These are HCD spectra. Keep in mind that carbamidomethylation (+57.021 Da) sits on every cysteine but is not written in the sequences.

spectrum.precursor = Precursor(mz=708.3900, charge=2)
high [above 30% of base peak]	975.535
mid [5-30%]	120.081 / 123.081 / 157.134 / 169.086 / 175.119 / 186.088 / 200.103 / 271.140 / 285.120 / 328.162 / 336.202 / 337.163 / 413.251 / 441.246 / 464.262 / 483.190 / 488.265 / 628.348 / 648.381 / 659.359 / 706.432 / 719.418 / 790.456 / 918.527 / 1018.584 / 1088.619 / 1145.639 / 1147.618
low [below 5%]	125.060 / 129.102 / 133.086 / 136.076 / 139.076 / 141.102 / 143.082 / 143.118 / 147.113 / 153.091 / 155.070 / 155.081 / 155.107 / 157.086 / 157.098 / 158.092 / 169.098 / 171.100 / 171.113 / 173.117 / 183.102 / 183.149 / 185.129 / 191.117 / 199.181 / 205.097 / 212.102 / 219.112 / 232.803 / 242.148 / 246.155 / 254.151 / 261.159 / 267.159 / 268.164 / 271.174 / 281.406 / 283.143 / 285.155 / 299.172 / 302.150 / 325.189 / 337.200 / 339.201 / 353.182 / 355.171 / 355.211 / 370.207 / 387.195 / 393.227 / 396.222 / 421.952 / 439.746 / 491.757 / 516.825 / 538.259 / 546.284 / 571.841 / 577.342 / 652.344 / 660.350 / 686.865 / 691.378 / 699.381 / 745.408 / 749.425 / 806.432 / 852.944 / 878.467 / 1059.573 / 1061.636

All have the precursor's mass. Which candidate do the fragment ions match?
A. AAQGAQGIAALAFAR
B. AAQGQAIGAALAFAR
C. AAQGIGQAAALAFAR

C.

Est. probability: 0.99
Annotated peaks:
  975.535 y10
  790.456 y8
  1145.639 y12
  328.162 b4
  719.418 y7
  488.265 y10++
  175.119 y1
  648.381 y6
  413.251 a5
  464.262 y4
  1088.619 y11
  441.246 b5
  186.088 QG internal
  271.140 b3
  200.103 AQ internal
  157.134 AL-CO internal
  120.081 imm F
  299.172 QGI internal
  577.342 y5
  699.381 precursor-H2O++
  393.227 y3
  143.082 b2
  171.113 GI internal
  370.207 AQGI internal
  143.118 GI-CO internal
  185.129 AL internal
  246.155 y2
  219.112 AF internal
  191.117 AF-CO internal
  158.092 y1-NH3